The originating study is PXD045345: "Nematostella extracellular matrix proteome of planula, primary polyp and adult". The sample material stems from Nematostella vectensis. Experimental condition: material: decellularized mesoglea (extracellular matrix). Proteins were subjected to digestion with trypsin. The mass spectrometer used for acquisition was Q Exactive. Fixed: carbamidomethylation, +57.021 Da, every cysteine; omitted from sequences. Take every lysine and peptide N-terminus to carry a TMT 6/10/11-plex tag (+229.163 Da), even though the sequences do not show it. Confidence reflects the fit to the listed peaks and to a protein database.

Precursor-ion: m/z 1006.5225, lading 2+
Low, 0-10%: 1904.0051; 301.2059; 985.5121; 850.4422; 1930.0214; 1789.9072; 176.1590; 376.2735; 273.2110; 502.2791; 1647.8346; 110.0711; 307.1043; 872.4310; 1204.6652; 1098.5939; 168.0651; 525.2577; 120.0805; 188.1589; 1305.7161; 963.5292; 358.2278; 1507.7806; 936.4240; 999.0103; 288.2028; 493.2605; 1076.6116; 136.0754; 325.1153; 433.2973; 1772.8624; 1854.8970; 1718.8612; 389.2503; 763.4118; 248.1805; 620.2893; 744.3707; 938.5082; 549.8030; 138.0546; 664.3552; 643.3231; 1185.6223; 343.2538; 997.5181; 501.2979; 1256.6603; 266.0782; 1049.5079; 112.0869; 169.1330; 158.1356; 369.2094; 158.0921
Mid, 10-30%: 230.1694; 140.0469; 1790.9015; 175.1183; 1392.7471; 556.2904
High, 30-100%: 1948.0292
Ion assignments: y1 +R = 175.1183 | y2 +I = 288.2028 | y3 +T = 389.2503 | y7 = 763.4118 | y8 +S = 850.4422 | y9 +I = 963.5292 | y10 +L = 1076.6116 | y11 +Q = 1204.6652 | y12 +T = 1305.7161 | y13 +S = 1392.7471 | y14 +D = 1507.7806 | b1 +A = 301.2059 | b2 +G = 358.2278 | b4 +M(ox)D = 620.2893 | b7 +STQ = 936.4240 | b8 +L = 1049.5079 | y1-NH3 = 158.0921 | y16-CH4SO = 1647.8346 | b4-CH4SO = 556.2904 | b5-CH4SO = 643.3231 | b6-CH4SO = 744.3707 | b7-CH4SO = 872.4310 | b8-CH4SO = 985.5121 | b9-CH4SO = 1098.5939 | b10-CH4SO = 1185.6223 | b11-CH4SO = 1256.6603 | a1 = 273.2110 | precursor-H2O 2+ = 997.5181 | Imm-R-NH3 = 112.0869 | whole tag = 230.1694
Rank 1: AGM(ox)DSTQLISAAMTTIR
Est. probability: 0.99
Molecular formula: C80[13C]4H147N22[15N]O29S2; Calculated monoisotopic mass: 2011.0281 Da; Matched intensity: 38%; Bonds covered: 13 of 16; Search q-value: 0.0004; Source protein: Ubiquinone biosynthesis protein (NEMVEDRAFT_v1g193777, A7SUS2); Location: 281-297; Measured neutral mass: 2011.030 Da